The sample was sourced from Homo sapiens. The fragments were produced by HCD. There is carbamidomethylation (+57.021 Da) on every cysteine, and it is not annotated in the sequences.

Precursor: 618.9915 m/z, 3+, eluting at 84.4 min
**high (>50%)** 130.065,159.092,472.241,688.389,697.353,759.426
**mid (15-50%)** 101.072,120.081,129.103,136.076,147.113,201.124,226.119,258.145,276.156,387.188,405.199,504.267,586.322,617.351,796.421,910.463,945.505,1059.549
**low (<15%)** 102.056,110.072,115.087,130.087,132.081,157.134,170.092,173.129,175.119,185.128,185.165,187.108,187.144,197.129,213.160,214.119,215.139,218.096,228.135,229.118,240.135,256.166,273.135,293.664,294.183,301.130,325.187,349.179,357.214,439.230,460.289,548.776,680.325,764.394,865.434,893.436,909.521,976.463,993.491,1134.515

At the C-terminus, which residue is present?
Lysine (K).

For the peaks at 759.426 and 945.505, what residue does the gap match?
Observed 186.079, residue mass 186.079, matched to tryptophan (W).

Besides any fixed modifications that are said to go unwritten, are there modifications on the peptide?
No reportable modification.

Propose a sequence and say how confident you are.
1. KEVDPQVNWAALVEEK: 99%

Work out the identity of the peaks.
m/z 147.113: y1
m/z 276.156: y2
m/z 405.199: y3
m/z 504.267: y4
m/z 617.351: y5
m/z 688.389: y6
m/z 759.426: y7
m/z 945.505: y8
m/z 1059.549: y9
m/z 258.145: b2
m/z 357.214: b3
m/z 472.241: b4
m/z 697.353: b6
m/z 349.179: b6++
m/z 796.421: b7
m/z 910.463: b8
m/z 548.776: b9++
m/z 129.103: y1-H2O
m/z 130.087: y1-NH3
m/z 387.188: y3-H2O
m/z 240.135: b2-H2O
m/z 680.325: b6-NH3
m/z 893.436: b8-NH3
m/z 157.134: internal-AL-CO
m/z 185.128: internal-AL
m/z 185.165: internal-LV-CO
m/z 201.124: internal-EV-CO
m/z 213.160: internal-LV
m/z 214.119: internal-VN
m/z 226.119: internal-PQ
m/z 228.135: internal-QV
m/z 229.118: internal-EV
m/z 256.166: internal-AAL
m/z 273.135: internal-NW-CO
m/z 301.130: internal-NW
m/z 325.187: internal-PQV
m/z 439.230: internal-PQVN
m/z 101.072: immonium Q
m/z 102.056: immonium E
m/z 159.092: immonium W

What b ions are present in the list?
b2, b3, b4, b6, b7, b8 and b9.

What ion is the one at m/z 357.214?
Peak m/z 357.214 -> b3: the first 3 residues (KEV), charge 1+.